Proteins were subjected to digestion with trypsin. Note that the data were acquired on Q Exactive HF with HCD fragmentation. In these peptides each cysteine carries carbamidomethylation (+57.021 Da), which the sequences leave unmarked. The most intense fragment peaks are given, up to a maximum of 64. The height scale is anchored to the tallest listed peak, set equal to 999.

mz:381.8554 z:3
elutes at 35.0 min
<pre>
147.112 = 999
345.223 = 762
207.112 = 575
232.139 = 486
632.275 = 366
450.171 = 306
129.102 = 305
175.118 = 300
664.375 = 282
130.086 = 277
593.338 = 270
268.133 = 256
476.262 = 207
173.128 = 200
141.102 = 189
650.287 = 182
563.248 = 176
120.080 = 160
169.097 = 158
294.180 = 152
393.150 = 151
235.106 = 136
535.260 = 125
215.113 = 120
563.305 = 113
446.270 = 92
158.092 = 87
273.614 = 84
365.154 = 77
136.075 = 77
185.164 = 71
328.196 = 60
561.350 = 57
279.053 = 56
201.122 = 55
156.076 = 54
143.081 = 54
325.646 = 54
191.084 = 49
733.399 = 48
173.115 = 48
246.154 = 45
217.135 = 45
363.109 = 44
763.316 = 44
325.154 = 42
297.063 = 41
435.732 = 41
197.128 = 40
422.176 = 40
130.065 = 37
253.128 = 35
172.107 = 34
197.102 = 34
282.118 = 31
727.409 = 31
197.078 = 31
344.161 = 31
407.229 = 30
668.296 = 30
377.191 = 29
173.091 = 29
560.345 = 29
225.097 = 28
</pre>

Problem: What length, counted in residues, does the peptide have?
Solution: Residues: 11.

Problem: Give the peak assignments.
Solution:
  175.118 y_1+
  232.139 y_2+
  345.223 y_3+
  173.115 y_3++
  476.262 y_4+
  733.399 y_7+
  435.732 y_8++
  668.296 b_7+
  158.092 y_1-NH3+
  215.113 y_2-NH3+
  328.196 y_3-NH3+
  393.150 b_4-H2O+
  197.078 b_4-H2O++
  450.171 b_5-H2O+
  650.287 b_7-H2O+
  325.646 b_7-H2O++
  282.118 internal GSH

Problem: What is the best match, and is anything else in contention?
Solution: EGSHGLSMLGR
Certainty: 99%
Also possible: nothing close

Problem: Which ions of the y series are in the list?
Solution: y1, y2, y3, y4, y7 and y8.

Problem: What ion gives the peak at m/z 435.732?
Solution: The peak at m/z 435.732 is the ion y_8++, which here means the last 8 residues (HGLSMLGR), charge 2+.